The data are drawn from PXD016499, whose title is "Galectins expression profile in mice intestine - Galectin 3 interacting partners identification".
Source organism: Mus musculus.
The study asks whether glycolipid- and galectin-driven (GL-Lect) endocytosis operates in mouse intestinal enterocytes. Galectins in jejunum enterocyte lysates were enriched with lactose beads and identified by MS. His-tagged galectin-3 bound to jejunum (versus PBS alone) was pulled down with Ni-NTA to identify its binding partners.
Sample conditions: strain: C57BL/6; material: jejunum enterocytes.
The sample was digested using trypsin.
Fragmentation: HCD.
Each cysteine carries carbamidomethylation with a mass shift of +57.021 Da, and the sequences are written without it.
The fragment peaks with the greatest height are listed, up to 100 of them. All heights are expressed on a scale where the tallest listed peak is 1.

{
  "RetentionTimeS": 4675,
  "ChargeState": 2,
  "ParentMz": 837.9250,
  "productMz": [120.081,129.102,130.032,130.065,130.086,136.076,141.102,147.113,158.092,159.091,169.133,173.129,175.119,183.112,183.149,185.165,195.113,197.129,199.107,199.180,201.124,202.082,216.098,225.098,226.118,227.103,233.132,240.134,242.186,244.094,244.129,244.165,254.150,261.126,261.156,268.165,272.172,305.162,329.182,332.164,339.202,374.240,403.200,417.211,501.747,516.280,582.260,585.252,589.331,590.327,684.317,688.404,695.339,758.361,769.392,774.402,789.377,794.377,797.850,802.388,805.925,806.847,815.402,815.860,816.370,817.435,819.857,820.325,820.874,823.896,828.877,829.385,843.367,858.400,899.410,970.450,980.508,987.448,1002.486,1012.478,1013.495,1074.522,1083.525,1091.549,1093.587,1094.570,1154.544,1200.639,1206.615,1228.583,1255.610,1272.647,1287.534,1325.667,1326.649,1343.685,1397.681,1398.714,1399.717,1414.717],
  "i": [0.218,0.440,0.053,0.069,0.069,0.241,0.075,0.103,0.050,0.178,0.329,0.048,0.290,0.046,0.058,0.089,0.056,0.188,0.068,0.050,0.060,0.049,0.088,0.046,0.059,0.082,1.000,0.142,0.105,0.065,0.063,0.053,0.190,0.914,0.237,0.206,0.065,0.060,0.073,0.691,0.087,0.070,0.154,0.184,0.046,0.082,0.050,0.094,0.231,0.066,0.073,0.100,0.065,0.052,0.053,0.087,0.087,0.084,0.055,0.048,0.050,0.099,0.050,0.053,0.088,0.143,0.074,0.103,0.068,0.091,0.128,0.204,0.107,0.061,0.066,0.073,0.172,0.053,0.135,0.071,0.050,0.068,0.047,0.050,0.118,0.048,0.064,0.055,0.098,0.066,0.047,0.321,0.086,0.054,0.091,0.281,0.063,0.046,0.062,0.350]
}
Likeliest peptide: M(diox)LAAYLYEVSQLKN
Estimated confidence: 0.80
Other contenders: none of these (0.20)
Observed mass: 1673.835 Da
Fragment ions:
| m/z | ion |
|---|---|
| 136.076 | immonium Y |
| 244.129 | y2-NH3 |
| 261.156 | y2 |
| 374.240 | y3 |
| 582.260 | b5 |
| 589.331 | y5 |
| 688.404 | y6 |
| 695.339 | b6 |
| 817.435 | y7 |
| 858.400 | b7 |
| 980.508 | y8 |
| 987.448 | b8 |
| 1093.587 | y9 |
| 1397.681 | b12-NH3 |
| 1398.714 | y12 |
| 1399.717 | y12 iso1 |
| 1414.717 | b12 |